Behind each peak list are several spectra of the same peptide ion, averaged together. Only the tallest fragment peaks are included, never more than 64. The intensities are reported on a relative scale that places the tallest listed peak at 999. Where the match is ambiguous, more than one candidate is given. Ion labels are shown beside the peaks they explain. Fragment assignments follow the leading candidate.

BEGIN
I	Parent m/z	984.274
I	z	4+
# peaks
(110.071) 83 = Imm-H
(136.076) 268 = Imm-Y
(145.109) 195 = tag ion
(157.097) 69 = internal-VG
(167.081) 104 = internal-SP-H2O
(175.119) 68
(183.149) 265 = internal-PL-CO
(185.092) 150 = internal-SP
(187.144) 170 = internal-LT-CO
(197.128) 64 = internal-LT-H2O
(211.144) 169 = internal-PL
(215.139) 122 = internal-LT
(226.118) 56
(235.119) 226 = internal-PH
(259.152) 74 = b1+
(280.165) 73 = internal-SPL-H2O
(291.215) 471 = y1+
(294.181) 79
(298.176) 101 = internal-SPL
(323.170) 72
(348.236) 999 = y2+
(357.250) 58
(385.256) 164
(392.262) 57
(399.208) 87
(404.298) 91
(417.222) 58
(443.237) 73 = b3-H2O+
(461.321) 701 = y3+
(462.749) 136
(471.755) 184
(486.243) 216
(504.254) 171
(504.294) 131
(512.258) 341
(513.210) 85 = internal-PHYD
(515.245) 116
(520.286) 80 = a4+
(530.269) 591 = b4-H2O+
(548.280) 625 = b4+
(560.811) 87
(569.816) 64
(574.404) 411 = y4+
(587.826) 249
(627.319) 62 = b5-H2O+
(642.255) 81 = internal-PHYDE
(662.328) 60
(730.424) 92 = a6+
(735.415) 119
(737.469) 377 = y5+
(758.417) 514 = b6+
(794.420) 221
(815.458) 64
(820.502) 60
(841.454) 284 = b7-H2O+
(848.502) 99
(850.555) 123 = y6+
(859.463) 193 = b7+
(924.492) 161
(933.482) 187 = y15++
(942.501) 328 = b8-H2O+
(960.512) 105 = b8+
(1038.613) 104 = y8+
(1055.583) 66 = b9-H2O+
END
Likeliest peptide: [iTRAQ4plex]-NTTSPLTTITLDNAASPLLPHYDESVGMIYLIGK[iTRAQ4plex] 90%
Elemental formula: C171[13C]6H285N41[15N]2O55S; Theoretical neutral mass: 3933.0689 Da

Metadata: Species: Plasmodium falciparum. Fragment ions were generated by HCD.